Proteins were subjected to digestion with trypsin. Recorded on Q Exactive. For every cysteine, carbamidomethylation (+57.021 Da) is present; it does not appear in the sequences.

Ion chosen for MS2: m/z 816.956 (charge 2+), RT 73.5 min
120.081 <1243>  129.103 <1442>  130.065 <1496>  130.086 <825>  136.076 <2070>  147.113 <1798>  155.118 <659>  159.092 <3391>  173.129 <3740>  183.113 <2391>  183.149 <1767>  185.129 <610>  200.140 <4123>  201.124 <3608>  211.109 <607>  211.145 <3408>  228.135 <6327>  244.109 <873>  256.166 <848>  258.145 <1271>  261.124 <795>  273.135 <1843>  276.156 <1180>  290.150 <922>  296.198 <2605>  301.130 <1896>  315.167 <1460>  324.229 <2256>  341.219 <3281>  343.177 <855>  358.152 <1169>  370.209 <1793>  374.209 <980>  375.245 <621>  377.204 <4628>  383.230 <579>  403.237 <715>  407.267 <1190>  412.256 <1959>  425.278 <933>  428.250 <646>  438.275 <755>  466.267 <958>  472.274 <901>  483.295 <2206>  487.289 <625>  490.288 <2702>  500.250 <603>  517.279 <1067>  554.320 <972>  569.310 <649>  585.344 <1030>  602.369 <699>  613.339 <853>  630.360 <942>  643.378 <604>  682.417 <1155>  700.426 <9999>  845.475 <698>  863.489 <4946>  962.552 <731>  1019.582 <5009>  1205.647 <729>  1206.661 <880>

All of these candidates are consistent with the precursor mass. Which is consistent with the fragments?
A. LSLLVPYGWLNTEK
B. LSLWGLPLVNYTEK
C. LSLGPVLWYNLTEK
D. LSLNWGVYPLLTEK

Chosen: D (LSLNWGVYPLLTEK).

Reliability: 99%
Peaks accounted for: y1 +K 147.113, y2 +E 276.156, y3 +T 377.204, y4 +L 490.288, y6 +PL 700.426, y7 +Y 863.489, y8 +V 962.552, y9 +G 1019.582, b2 +LS 201.124, b4 +LN 428.250, y1-H2O 129.103, y1-NH3 130.086, y2-H2O 258.145, y4-H2O 472.274, y6-H2O 682.417, y7-H2O 845.475, b2-H2O 183.113, b3-H2O 296.198, a2 173.129, int(PL-CO) 183.149, int(LN-CO) 200.140, int(PL) 211.145, int(LN) 228.135, int(WG) 244.109, int(YP) 261.124, int(NW-CO) 273.135, int(NW) 301.130, int(SLN) 315.167, int(PLL) 324.229, int(WGV) 343.177, int(NWG) 358.152, int(YPL) 374.209, int(PLLT) 425.278, int(YPLL) 487.289, int(PLLTE) 554.320, imm Y 136.076, imm W 159.092